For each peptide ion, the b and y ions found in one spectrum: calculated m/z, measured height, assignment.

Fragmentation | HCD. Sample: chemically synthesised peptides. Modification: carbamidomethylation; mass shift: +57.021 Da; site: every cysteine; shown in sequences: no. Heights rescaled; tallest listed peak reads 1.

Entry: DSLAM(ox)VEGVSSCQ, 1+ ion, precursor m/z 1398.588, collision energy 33
147.0764,0.16 "y(1)"
203.0663,0.04 "b(2)"
307.1071,0.93 "y(2)"
316.1503,0.21 "b(3)"
387.1874,0.71 "b(4)"
394.1391,0.31 "y(3)"
481.1711,0.36 "y(4)"
534.2228,1.00 "b(5)"
580.2396,0.13 "y(5)"
633.2913,0.52 "b(6)"
637.2610,0.26 "y(6)"
762.3339,0.22 "b(7)"
766.3036,0.18 "y(7)"
819.3553,0.41 "b(8)"
865.3720,0.07 "y(8)"
918.4237,0.18 "b(9)"
1005.4557,0.04 "b(10)"

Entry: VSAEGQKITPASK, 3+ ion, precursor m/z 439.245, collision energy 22
147.1128,0.01 "y(1)"
187.1077,0.09 "b(2)"
201.6210,0.01 "y(4)++"
234.1448,0.01 "y(2)"
252.1448,0.01 "y(5)++"
258.1448,0.01 "b(3)"
305.1819,0.01 "y(3)"
308.6869,0.01 "y(6)++"
350.6848,0.01 "b(7)++"
372.7343,0.01 "y(7)++"
387.1874,0.01 "b(4)"
402.2347,0.03 "y(4)"
407.2269,0.01 "b(8)++"
457.7507,0.01 "b(9)++"
465.2744,0.05 "y(9)++"
503.2824,0.02 "y(5)"
529.7957,0.06 "y(10)++"
565.3142,0.50 "y(11)++"
572.2675,0.01 "b(6)"
608.8303,1.00 "y(12)++"
616.3665,0.01 "y(6)"
700.3624,0.01 "b(7)"
744.4614,0.01 "y(7)"
929.5414,0.01 "y(9)"

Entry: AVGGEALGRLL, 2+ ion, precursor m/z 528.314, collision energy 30
132.1019,0.02 "y(1)"
171.1128,0.21 "b(2)"
228.1343,0.04 "b(3)"
245.1860,0.03 "y(2)"
285.1557,0.02 "b(4)"
401.2871,0.02 "y(3)"
406.2247,0.01 "b(9)++"
414.1983,0.02 "b(5)"
458.3085,0.26 "y(4)"
485.2354,0.02 "b(6)"
492.7955,0.02 "y(10)++"
571.3926,0.19 "y(5)"
598.3195,0.01 "b(7)"
642.4297,0.29 "y(6)"
771.4723,0.08 "y(7)"
811.4421,0.03 "b(9)"
828.4938,0.11 "y(8)"
885.5153,1.00 "y(9)"
984.5837,0.01 "y(10)"

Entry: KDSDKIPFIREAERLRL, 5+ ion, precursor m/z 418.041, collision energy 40
132.1019,0.09 "y(1)"
244.1292,0.14 "b(2)"
279.1977,0.07 "y(4)++"
288.2030,0.06 "y(2)"
331.1612,0.07 "b(3)"
348.2087,0.03 "y(8)+++"
379.2376,0.09 "y(6)++"
385.9034,0.04 "y(9)+++"
401.2871,0.06 "y(3)"
434.9262,0.14 "y(10)+++"
443.7589,0.03 "y(7)++"
446.1881,0.16 "b(4)"
467.2771,1.00 "y(11)+++"
504.9718,0.05 "y(12)+++"
521.8094,0.03 "y(8)++"
651.8857,0.05 "y(10)++"
700.4120,0.06 "y(11)++"
843.4521,0.02 "b(14)++"

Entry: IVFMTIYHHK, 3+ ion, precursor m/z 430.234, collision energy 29
147.1128,0.79 "y(1)"
213.1598,0.45 "b(2)"
284.1717,0.41 "y(2)"
399.7165,0.32 "y(6)++"
421.2306,0.41 "y(3)"
465.2367,0.35 "y(7)++"
538.7709,0.83 "y(8)++"
584.2939,0.41 "y(4)"
588.3051,0.47 "y(9)++"
697.3780,0.24 "y(5)"
798.4257,1.00 "y(6)"
929.4662,0.32 "y(7)"

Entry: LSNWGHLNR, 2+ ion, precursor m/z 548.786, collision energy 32
175.1190,0.36 "y(1)"
201.1234,0.16 "b(2)"
289.1619,0.12 "y(2)"
315.1663,0.14 "b(3)"
391.7065,0.23 "y(6)++"
402.2459,0.25 "y(3)"
448.7279,0.26 "y(7)++"
492.2439,0.45 "y(8)++"
596.3263,1.00 "y(5)"
782.4056,0.51 "y(6)"
896.4485,0.36 "y(7)"
983.4806,0.34 "y(8)"

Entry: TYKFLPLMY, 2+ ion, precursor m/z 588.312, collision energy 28
182.0812,0.58 "y(1)"
265.1183,0.07 "b(2)"
313.1216,0.55 "y(2)"
375.7129,0.22 "b(6)++"
393.2133,0.05 "b(3)"
426.2057,0.02 "y(3)"
432.2549,0.07 "b(7)++"
497.7751,0.05 "b(8)++"
523.2585,0.36 "y(4)"
540.2817,0.10 "b(4)"
636.3425,0.03 "y(5)"
653.3657,0.41 "b(5)"
750.4185,0.11 "b(6)"
863.5026,1.00 "b(7)"
911.5059,0.14 "y(7)"
994.5430,0.35 "b(8)"
1074.5692,0.01 "y(8)"

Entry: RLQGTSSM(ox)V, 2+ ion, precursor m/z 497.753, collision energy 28
118.0863,0.29 "y(1)"
265.1216,0.60 "y(2)"
270.1924,0.10 "b(2)"
278.6637,0.22 "b(5)++"
322.1797,0.02 "b(6)++"
352.1537,0.15 "y(3)"
365.6957,0.04 "b(7)++"
398.2510,0.39 "b(3)"
439.1857,0.05 "y(4)"
455.2725,0.10 "b(4)"
556.3202,0.56 "b(5)"
597.2549,0.04 "y(6)"
643.3522,0.77 "b(6)"
730.3842,1.00 "b(7)"
877.4196,0.88 "b(8)"

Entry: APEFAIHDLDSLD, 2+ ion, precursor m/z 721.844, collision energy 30
134.0448,0.71 "y(1)"
169.0972,1.00 "b(2)"
247.1288,0.97 "y(2)"
298.1397,0.69 "b(3)"
441.2112,0.29 "b(8)++"
445.2082,0.44 "b(4)"
516.2453,0.36 "b(5)"
555.2667,0.92 "b(10)++"
598.7828,0.82 "b(11)++"
814.3577,0.44 "y(7)"
881.4152,0.33 "b(8)"
1109.5262,0.55 "b(10)"
1196.5582,0.96 "b(11)"
1274.5900,0.52 "y(11)"

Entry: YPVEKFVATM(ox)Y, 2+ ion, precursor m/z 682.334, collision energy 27
182.0812,0.10 "y(1)"
261.1234,0.35 "b(2)"
329.1166,0.56 "y(2)"
360.1918,0.13 "b(3)"
430.1642,0.31 "y(3)"
467.7553,0.01 "b(8)++"
489.2344,0.12 "b(4)"
501.2014,0.17 "y(4)"
518.2791,0.05 "b(9)++"
552.2757,0.03 "y(9)++"
591.7968,0.43 "b(10)++"
600.2698,0.05 "y(5)"
600.8021,1.00 "y(10)++"
617.3293,0.09 "b(5)"
747.3382,0.05 "y(6)"
764.3978,0.10 "b(6)"
863.4662,0.30 "b(7)"
875.4332,0.12 "y(7)"
934.5033,0.29 "b(8)"
1004.4758,0.28 "y(8)"
1035.5509,0.28 "b(9)"
1103.5442,0.37 "y(9)"
1182.5863,0.05 "b(10)"
1200.5969,0.13 "y(10)"

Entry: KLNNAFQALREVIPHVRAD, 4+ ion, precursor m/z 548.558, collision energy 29
134.0448,0.64 "y(1)"
181.0951,0.07 "y(3)++"
205.0819,0.05 "y(2)"
242.1863,0.12 "b(2)"
299.1588,0.08 "y(5)++"
347.6852,1.00 "y(6)++"
361.1830,0.09 "y(3)"
408.7218,0.05 "b(7)++"
459.2650,0.09 "y(12)+++"
460.2514,0.39 "y(4)"
541.3093,0.09 "b(5)"
574.6530,0.09 "y(15)+++"
577.9933,0.12 "b(15)+++"
597.3104,0.33 "y(5)"
612.6674,0.12 "y(16)+++"
643.3542,0.34 "b(11)++"
650.6816,0.30 "y(17)+++"
688.3763,0.50 "y(18)+++"
688.3777,0.50 "b(6)"
688.3939,0.50 "y(12)++"
692.8884,0.80 "b(12)++"
694.3631,0.94 "y(6)"
749.4304,0.89 "b(13)++"
752.4232,0.16 "y(13)++"
825.9573,0.25 "y(14)++"
861.4759,0.10 "y(15)++"
918.4974,0.13 "y(16)++"

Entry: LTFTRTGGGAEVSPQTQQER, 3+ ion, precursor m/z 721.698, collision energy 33
175.1190,0.10 "y(1)"
215.1390,0.13 "b(2)"
304.1616,0.04 "y(2)"
395.1961,0.02 "y(6)++"
432.2201,0.07 "y(3)"
443.7225,0.56 "y(7)++"
446.2378,0.02 "b(9)++"
481.7563,0.03 "b(10)++"
487.2385,0.10 "y(8)++"
546.2776,0.10 "b(11)++"
560.2787,0.10 "y(4)"
595.8118,0.01 "b(12)++"
639.3279,0.02 "b(13)++"
661.3264,0.32 "y(5)"
720.4039,0.01 "b(6)"
777.4254,0.02 "b(7)"
789.3849,0.16 "y(6)"
834.4468,0.02 "b(8)"
850.9192,0.01 "y(16)++"
886.4377,1.00 "y(7)"
891.4683,0.05 "b(9)"
901.4430,0.04 "y(17)++"
930.4659,0.01 "b(18)++"
962.5054,0.16 "b(10)"
973.4697,0.46 "y(8)"
974.9772,0.12 "y(18)++"
1025.5011,0.06 "y(19)++"
1072.5382,0.08 "y(9)"
1091.5480,0.58 "b(11)"
1190.6165,0.10 "b(12)"
1201.5808,0.02 "y(10)"
1277.6484,0.15 "b(13)"

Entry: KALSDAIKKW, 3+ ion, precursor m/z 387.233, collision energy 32
200.1394,0.09 "b(2)"
205.0972,0.25 "y(1)"
287.6892,0.14 "y(4)++"
313.2234,0.15 "b(3)"
323.2078,0.29 "y(5)++"
333.1921,0.95 "y(2)"
380.7213,0.14 "y(6)++"
400.2554,0.09 "b(4)"
424.2372,0.33 "y(7)++"
461.2871,1.00 "y(3)"
480.7793,0.20 "y(8)++"
515.2824,0.44 "b(5)"
516.2979,0.29 "y(9)++"
574.3712,0.29 "y(4)"
586.3195,0.16 "b(6)"
645.4083,0.22 "y(5)"
699.4036,0.05 "b(7)"
760.4352,0.17 "y(6)"
827.4985,0.08 "b(8)"
847.4672,0.55 "y(7)"

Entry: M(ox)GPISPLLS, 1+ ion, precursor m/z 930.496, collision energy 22
205.0641,0.01 "b(2)"
219.1339,0.01 "y(2)"
302.1169,0.01 "b(3)"
332.2180,0.01 "y(3)"
415.2010,0.08 "b(4)"
429.2708,0.45 "y(4)"
502.2330,0.56 "b(5)"
516.3028,0.28 "y(5)"
599.2858,0.03 "b(6)"
712.3698,0.29 "b(7)"
726.4396,0.16 "y(7)"
783.4611,0.01 "y(8)"
825.4539,1.00 "b(8)"